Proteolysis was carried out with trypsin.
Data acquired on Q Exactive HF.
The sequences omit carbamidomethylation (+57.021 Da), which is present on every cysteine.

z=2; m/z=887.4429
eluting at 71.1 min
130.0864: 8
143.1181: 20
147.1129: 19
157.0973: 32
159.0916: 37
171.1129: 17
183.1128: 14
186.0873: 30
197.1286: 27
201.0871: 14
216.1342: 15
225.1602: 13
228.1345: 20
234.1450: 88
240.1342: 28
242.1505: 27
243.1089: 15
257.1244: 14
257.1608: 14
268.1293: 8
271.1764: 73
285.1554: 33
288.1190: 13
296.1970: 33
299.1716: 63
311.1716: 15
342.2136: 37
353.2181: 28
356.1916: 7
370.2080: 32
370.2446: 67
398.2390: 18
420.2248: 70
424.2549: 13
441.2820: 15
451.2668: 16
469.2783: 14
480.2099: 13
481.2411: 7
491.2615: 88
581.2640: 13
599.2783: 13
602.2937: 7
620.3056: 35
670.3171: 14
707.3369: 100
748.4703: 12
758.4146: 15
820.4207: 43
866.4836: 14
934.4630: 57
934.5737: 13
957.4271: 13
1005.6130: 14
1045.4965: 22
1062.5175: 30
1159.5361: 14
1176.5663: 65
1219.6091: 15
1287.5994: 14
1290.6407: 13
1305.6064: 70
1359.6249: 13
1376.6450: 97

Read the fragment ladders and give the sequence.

Precursor at m/z 887.4429 and 2+, hence neutral mass 1772.871 Da.

From the C-terminus, the y series, with water plus one proton (19.018) as its origin:
y1 147.1129: +128.0951 = K
y2 234.1450: +87.0321 = S
y3 420.2248: +186.0798 = W
y4 491.2615: +71.0367 = A
y5 620.3056: +129.0441 = E
y6 707.3369: +87.0313 = S
y7 820.4207: +113.0838 = L/I
y8 934.4630: +114.0423 = N
y9 1062.5175: +128.0545 = Q
y10 1176.5663: +114.0488 = N
y11 1305.6064: +129.0401 = E
y12 1376.6450: +71.0386 = A
Step from the final y ion to the whole peptide (MH+): 397.23 = unidentified residues

From the N-terminus, the b series, with one proton (1.007) as its origin:
b 157.0973: +156.0900 = a gap consistent with R, or G + V
b 228.1345: +71.0372 = A
b 285.1554: +57.0209 = G
b 398.2390: +113.0836 = L/I
b 469.2783: +71.0393 = A

Result: <156.0900>AGLAENQNLSEAWSK, incomplete where a mass is shown. I and L are not distinguished.

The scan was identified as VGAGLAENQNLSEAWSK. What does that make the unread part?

- VG: calculated 156.090, observed 156.0900
Calculated mass 1772.869 Da; observed 1772.871 Da.

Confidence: almost certain
Identified fragments: 707.34 [y6], 1376.65 [y12], 234.15 [y2], 491.26 [y4], 420.22 [y3], 1305.61 [y11], 370.24 [a5], 1176.57 [y10], 299.17 [internal GAGL], 934.46 [y8], 820.42 [y7], 159.09 [imm W], 620.31 [y5], 285.16 [b4], 157.10 [b2], 1062.52 [y9], 186.09 [internal GAG], 242.15 [internal AGL], 1045.50 [y9-NH3], 228.13 [b3], 143.12 [internal GL-CO], 147.11 [y1], 398.24 [b5], 171.11 [internal GL], 451.27 [b6-H2O], 243.11 [internal NQ], 441.28 [a6], 216.13 [y2-H2O], 1159.54 [y10-NH3], 257.16 [a4], 1287.60 [y11-H2O], 201.09 [internal AE], 469.28 [b6], 1359.62 [y12-NH3], 288.12 [internal SEA], 130.09 [y1-NH3], 356.19 [internal QNL], 602.29 [y5-H2O]